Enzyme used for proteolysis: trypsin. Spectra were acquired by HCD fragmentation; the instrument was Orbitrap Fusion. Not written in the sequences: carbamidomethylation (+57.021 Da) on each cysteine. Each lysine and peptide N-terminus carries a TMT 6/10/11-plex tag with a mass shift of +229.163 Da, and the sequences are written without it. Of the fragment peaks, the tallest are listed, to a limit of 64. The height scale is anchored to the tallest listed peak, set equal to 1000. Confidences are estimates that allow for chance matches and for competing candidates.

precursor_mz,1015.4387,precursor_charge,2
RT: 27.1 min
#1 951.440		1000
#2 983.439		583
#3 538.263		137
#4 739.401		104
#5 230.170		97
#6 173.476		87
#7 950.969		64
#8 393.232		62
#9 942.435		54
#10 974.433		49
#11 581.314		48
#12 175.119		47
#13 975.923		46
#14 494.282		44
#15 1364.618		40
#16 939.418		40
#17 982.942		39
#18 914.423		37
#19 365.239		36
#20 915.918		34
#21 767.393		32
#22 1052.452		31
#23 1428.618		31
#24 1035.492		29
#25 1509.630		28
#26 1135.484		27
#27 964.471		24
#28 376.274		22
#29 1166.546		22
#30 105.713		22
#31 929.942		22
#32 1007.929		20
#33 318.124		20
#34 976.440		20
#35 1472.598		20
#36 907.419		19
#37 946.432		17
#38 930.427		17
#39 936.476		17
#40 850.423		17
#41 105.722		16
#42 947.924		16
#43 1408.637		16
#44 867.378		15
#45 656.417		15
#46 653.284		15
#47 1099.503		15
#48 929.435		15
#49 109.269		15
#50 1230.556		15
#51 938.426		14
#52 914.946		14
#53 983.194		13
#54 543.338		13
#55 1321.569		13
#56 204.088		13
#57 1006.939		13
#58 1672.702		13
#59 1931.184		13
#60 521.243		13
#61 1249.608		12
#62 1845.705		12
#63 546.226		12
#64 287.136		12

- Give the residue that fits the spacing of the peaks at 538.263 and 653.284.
  Observed difference: 115.021. Matching residue: aspartate (D). Residue mass: 115.027.

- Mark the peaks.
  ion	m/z
y1	175.119
y4	538.263
y5	653.284
b1	393.232
b2	494.282
b3	581.314
b4	767.393
b5	914.423
b7	1099.503
b8	1230.556
y2-NH3	287.136
y4-NH3	521.243
y9-CH4SO	1052.452
y12-CH4SO	1472.598
b6-CH4SO	964.471
b8-CH4SO	1166.546
b10-CH4SO	1428.618
a1	365.239
a4	739.401
parent-CH4SO++	983.439
parent-NH3++	1006.939
whole tag	230.170

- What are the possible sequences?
  YTSWM[+15.9949]NAMM[+15.9949]DSFER
Reliability: 85%
Lower-ranked matches: YTSWM[+15.9949]NAM[+15.9949]MDSFER (15%)
The doubt is over which residue is modified.

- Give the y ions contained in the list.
  y1, y4 and y5.

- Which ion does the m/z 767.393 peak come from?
  The signal at m/z 767.393 corresponds to b4, namely the first 4 residues (YTSW), charge 1+.